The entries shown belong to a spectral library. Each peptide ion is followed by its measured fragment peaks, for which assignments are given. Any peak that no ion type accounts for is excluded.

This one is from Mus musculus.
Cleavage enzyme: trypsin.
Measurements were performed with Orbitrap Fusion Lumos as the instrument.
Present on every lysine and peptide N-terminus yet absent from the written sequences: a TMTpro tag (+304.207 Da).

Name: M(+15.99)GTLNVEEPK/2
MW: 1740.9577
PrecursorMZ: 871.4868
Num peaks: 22
305.214 29 intact tag
445.273 5 b2-CH4SO
451.319 16 y1
452.250 9 b1
546.321 14 b3-CH4SO
548.372 100 y2
610.320 6 b3
659.404 18 y3-H2O
677.416 15 y3
723.399 5 b4
773.447 21 b5-CH4SO
788.454 4 y4-H2O
806.457 10 y4
837.444 11 b5
905.523 10 y5
936.519 4 b6
1001.559 23 y6-H2O
1019.570 10 y6
1065.555 8 b7
1130.601 27 b8-CH4SO
1132.655 8 y7
1194.597 10 b8
Estimated confidence: 99%

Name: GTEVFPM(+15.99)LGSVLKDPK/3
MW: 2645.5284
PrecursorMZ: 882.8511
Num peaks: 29
120.081 11 F immonium
245.095 11 internal PM(+15.99)
305.214 25 intact tag
358.180 5 internal PM(+15.99)L
362.236 12 b1
435.288 5 a2
451.320 25 y1
463.284 10 b2
564.332 11 a3
592.326 57 b3
661.421 8 internal LKD
663.400 44 y3
673.383 4 b4-H2O
691.396 82 b4
810.469 29 a5
820.459 4 b5-H2O
838.465 100 b5
847.514 4 y10-H2O²⁺
861.516 14 p-CH4SO³⁺
877.183 4 p-NH3³⁺
1082.553 4 b7
1095.701 13 y4
1131.637 4 b8-CH4SO
1208.785 16 y5
1307.858 9 y6
1451.912 9 y8
1745.083 15 y11-CH4SO
1920.149 5 b13-CH4SO
2099.162 5 b14
Estimated confidence: 99%

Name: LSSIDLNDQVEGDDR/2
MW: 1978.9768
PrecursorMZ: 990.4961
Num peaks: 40
158.092 6 y1-NH3
175.118 52 y1
290.145 100 y2
305.213 26 intact tag
343.159 4 internal DLN
390.303 26 a1
418.297 57 b1
445.167 6 y4-NH3
462.193 43 y4
477.333 4 a2
505.329 27 b2
564.366 6 a3
574.351 7 b3-H2O
591.237 10 y5
592.361 24 b3
677.450 5 a4
687.434 4 b4-H2O
690.301 7 y6
705.445 17 b4
800.352 14 y7-H2O
818.361 93 y7
820.471 58 b5
933.390 10 y8
933.553 19 b6
981.491 11 p-H2O²⁺
1030.402 6 y9-NH3
1047.428 11 y9
1047.595 8 b7
1143.492 7 y10-NH3
1160.513 88 y10
1162.622 30 b8
1275.539 22 y11
1290.681 15 b9
1388.619 9 y12
1389.747 7 b10
1475.661 17 y13
1518.789 9 b11
1544.679 5 y14-H2O
1562.687 44 y14
1690.834 10 b13
Estimated confidence: 99%

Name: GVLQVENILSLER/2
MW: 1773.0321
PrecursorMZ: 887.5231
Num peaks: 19
175.118 100 y1
305.213 30 intact tag
362.235 63 b1
433.306 30 a2
461.304 75 b2
504.275 22 y4
574.386 57 b3
702.445 92 b4
801.518 39 b5
827.456 29 y7-NH3
844.485 71 y7
930.554 43 b6
973.529 57 y8
1044.597 43 b7
1072.598 54 y9
1157.681 26 b8
1200.656 68 y10
1313.736 70 y11
1599.926 27 b12
Estimated confidence: 99%

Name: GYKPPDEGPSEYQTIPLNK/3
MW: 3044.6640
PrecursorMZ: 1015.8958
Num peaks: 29
183.149 3 internal IP-CO
211.143 2 internal IP
305.213 9 intact tag
362.235 4 b1
451.318 18 y1
525.297 5 b2
565.361 20 y2
678.444 7 y3
758.470 3 y4-NH3
775.497 100 y4
810.434 3 b10-NH3²⁺
888.578 6 y5
929.603 6 a3
957.597 36 b3
964.993 5 b12²⁺
989.626 5 y6
1029.022 7 b13²⁺
1070.544 6 b14-H2O²⁺
1079.545 3 b14²⁺
1100.664 2 y7-NH3
1266.728 20 b6
1395.770 10 b7
1452.793 7 b8
1636.876 3 b10
1737.925 4 a11
1765.919 12 b11
2089.077 2 y16
2141.075 19 b14-NH3
2254.156 4 b15-NH3
Estimated confidence: 99%